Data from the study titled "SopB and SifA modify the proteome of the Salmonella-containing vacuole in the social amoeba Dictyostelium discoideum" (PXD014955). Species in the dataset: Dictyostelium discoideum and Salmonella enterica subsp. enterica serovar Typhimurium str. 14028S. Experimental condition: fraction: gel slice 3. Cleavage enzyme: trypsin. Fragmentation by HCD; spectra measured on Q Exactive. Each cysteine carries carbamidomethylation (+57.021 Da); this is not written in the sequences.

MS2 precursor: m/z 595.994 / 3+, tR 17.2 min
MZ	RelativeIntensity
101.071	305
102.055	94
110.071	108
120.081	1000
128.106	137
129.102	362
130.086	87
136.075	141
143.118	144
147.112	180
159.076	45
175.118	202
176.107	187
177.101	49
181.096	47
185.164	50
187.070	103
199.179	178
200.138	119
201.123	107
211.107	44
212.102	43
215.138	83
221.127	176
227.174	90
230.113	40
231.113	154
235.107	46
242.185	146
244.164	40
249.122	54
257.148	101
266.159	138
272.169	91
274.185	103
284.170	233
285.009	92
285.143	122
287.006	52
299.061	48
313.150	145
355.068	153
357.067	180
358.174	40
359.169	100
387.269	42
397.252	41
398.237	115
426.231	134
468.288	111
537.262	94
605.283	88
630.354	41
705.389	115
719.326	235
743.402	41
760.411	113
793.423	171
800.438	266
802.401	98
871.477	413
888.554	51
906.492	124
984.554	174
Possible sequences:
- FTQPTNLLAGFQAIHK 0.99
Mods: none | Monoisotopic mass: 1784.9574 Da | Matched intensity: 53% | Backbone bonds with an ion: 10 of 15 | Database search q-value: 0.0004 | Protein: Ubiquitin-like modifier-activating enzyme 1 (uba1, Q55C16) | Protein's organism: Dictyostelium discoideum | Observed mass: 1784.960 Da
Ion assignments:
immonium Q	101.071
immonium H	110.071
immonium F	120.081
y1-H2O+	129.102
y1-NH3+	130.086
y1+	147.112
a2+	221.127
b2-H2O+	231.113
b2+	249.122
y2-H2O+	266.159
y2+	284.170
int(PTN)	313.150
b3-H2O+	359.169
y3+	397.252
int(PTNL)	426.231
y4+	468.288
y13++	705.389
y6+	743.402
y14-H2O++	760.411
y7+	800.438
b7+	802.401
y8+	871.477
y9+	984.554